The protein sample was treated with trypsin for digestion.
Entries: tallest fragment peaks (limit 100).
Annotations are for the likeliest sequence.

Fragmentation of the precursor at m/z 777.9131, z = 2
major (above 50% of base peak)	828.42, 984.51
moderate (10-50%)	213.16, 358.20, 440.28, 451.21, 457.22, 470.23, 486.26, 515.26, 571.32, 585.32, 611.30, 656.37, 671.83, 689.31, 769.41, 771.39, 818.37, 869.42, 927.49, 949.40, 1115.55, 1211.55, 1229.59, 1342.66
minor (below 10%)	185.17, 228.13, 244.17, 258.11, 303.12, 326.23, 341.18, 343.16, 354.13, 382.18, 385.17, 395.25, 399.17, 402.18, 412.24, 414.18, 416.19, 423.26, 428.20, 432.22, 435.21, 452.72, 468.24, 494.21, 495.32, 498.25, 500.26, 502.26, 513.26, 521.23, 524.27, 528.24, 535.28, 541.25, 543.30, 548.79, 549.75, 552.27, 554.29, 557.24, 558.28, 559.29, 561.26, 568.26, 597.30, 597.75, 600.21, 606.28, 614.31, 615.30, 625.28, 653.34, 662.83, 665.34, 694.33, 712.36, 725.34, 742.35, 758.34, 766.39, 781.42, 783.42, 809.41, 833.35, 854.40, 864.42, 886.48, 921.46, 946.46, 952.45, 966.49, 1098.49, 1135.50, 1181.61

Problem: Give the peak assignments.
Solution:
* 358.20 = y3
* 486.26 = y4
* 656.37 = y6
* 771.39 = y7
* 828.42 = y8
* 927.49 = y9
* 984.51 = y10
* 1115.55 = y11
* 558.28 = y11^2+
* 1229.59 = y12
* 615.30 = y12^2+
* 1342.66 = y13
* 671.83 = y13^2+
* 213.16 = b2
* 440.28 = b4
* 571.32 = b5
* 341.18 = y3-NH3
* 966.49 = y10-H2O
* 662.83 = y13-H2O^2+
* 712.36 = y14-H2O^2+
* 423.26 = b4-NH3
* 554.29 = b5-NH3
* 769.41 = parent-NH3^2+
* 343.16 = int VGDA
* 402.18 = int NMGV

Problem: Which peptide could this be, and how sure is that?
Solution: IVINMGVGDAVQNPK
Confidence: near certain

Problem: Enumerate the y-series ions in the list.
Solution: y3, y4, y6, y7, y8, y9, y10, y11, y12 and y13.

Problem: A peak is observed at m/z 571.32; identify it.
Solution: m/z 571.32, ion b5, the first 5 residues (IVINM), charge 1+.

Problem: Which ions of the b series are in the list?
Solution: b2, b4 and b5.

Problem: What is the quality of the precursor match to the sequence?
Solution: Theoretical m/z 777.9191; mass error -7.7 ppm.